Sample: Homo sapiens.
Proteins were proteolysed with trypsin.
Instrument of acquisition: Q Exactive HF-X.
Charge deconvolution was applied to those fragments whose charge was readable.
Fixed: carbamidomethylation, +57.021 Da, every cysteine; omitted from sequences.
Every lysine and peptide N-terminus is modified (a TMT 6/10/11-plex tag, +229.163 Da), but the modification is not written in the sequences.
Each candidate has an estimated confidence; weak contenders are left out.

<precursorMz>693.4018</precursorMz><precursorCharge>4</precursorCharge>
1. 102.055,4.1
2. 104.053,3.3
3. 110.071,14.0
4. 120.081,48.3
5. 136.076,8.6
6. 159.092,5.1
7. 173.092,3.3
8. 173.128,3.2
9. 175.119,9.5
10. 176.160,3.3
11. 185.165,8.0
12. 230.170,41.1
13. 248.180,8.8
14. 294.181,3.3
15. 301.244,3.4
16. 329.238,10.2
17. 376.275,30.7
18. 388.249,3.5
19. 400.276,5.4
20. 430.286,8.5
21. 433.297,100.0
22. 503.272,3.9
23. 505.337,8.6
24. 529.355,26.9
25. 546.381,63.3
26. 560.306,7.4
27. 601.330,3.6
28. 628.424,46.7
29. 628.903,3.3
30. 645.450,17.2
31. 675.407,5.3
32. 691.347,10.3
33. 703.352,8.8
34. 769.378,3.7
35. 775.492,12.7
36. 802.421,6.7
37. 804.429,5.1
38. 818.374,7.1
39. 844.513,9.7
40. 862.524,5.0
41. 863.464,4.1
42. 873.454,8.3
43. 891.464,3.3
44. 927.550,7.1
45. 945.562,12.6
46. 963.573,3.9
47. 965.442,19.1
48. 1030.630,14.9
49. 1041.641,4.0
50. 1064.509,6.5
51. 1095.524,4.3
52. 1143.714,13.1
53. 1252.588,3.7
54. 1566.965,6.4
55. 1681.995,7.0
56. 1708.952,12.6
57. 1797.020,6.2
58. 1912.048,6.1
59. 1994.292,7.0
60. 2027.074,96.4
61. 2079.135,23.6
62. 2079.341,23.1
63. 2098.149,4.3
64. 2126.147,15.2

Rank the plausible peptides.
VTVVFSTVFKDDDDVVIGK
Confidence: secure, 99%

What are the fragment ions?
{"120.08": "imm F", "230.17": "intact tag", "301.24": "a1", "329.24": "b1", "376.28": "y1", "430.29": "b2", "433.30": "y2", "505.34": "internal FK", "529.36": "b3", "546.38": "y3", "628.42": "b4", "645.45": "y4", "775.49": "b5", "844.51": "b6-H2O", "862.52": "b6", "945.56": "b7-H2O", "963.57": "b7", "1566.97": "b10", "1682.00": "b11", "1708.95": "y11", "1797.02": "b12", "1912.05": "b13", "2027.07": "b14", "2098.15": "a15", "2126.15": "b15"}

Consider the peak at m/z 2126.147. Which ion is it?
m/z 2126.147 is b15: the first 15 residues (VTVVFSTVFKDDDDV), charge 1+.

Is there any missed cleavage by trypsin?
1, namely after K10.

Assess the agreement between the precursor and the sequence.
The expected m/z is 693.4016, making the error +0.3 ppm.

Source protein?
Actin-related protein 2/3 complex subunit 2 (ARPC2, O15144), residues 161 to 179.